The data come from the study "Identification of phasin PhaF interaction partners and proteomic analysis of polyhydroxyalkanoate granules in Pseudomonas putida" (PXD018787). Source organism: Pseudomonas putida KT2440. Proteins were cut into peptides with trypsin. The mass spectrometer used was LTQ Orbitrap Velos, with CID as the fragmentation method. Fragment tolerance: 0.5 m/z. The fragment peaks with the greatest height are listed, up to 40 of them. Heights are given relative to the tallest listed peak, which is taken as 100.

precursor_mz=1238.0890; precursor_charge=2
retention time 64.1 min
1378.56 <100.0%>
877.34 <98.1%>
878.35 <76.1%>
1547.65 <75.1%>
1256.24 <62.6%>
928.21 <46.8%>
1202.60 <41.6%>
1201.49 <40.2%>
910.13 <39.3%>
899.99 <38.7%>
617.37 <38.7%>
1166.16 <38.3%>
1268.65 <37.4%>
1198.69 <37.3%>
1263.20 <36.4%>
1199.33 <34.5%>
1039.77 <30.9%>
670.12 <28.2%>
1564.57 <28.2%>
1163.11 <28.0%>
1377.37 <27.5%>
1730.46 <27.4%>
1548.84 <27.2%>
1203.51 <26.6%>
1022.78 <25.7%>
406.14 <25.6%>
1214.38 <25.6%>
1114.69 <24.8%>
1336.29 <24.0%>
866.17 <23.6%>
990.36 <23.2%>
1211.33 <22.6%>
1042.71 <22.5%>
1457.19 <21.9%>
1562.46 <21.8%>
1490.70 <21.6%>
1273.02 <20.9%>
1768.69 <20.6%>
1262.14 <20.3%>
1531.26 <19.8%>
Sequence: VTGDGDYGYGIDGGGTIFLANSVAR 90%
Modifications: none | Theoretical neutral mass: 2474.1714 Da | Explained intensity: 26% | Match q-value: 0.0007 | Observed mass: 2474.163 Da | Order taken from the database: V1-Y9, I11-T16, F18-L19, A20-R25
Identified fragments: 617.37 = y6, 877.34 = y8, 910.13 = b9-18, 928.21 = b9, 990.36 = y9, 1490.70 = y15, 1547.65 = y16, 1548.84 = y16 iso1